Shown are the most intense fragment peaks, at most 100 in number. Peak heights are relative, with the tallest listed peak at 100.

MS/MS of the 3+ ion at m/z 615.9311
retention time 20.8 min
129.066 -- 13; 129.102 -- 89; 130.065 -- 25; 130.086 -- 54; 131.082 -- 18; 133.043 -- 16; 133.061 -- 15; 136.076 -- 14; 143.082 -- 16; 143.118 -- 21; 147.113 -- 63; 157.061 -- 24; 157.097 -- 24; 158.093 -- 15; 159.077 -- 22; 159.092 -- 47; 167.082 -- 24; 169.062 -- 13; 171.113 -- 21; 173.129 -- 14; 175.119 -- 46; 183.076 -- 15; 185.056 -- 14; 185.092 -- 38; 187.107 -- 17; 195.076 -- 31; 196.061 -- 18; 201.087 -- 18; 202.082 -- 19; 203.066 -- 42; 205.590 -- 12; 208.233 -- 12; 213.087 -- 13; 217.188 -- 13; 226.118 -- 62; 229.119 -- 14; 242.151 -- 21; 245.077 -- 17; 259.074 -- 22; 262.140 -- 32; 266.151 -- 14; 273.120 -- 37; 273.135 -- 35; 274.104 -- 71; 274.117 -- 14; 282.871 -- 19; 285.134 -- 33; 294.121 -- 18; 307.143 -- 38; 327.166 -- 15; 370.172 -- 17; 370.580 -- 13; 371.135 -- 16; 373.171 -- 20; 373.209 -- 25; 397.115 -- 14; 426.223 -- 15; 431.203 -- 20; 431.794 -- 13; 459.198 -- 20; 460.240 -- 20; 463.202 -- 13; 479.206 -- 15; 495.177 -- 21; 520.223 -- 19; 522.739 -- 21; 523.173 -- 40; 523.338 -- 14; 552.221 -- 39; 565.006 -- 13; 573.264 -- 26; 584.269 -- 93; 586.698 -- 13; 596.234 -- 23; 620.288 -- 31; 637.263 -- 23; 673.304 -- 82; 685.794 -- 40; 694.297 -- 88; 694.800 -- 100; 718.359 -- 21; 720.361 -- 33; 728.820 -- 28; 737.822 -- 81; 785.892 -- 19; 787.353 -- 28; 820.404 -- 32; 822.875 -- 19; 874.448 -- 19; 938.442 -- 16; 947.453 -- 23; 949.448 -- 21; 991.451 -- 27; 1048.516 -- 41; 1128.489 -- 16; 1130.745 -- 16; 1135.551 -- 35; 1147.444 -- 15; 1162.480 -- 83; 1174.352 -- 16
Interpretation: ASNWPQGSC(cam)THTQEDK
Probability: 0.90
PTMs: carbamidomethylation on C9
Intensity explained: 28%
Bond coverage: 7 of 15
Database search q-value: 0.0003
Source protein: Fucolectin tachylectin-4 pentraxin-1 domain-containing protein (A0A671XPW7)
Species: Sparus aurata
Observed mass: 1844.771 Da
Peak assignments: 147.113 (y1), 262.140 (y2), 620.288 (y5), 1162.480 (y10), 694.297 (y12 2+), 159.077 (b2), 273.120 (b3), 459.198 (b4), 129.102 (y1-H2O), 130.086 (y1-NH3), 373.171 (y3-H2O), 370.172 (y6-H2O 2+), 637.263 (y11-NH3 2+), 131.082 (a2), 431.203 (a4), 133.043 (imm C(cam)), 159.092 (imm W), 694.800 (y12 2+ M+1)

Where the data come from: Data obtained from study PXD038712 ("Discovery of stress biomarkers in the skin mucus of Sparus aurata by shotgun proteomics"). Source species: Sparus aurata. Cleavage enzyme: trypsin. Measurements were performed with Q Exactive as the instrument.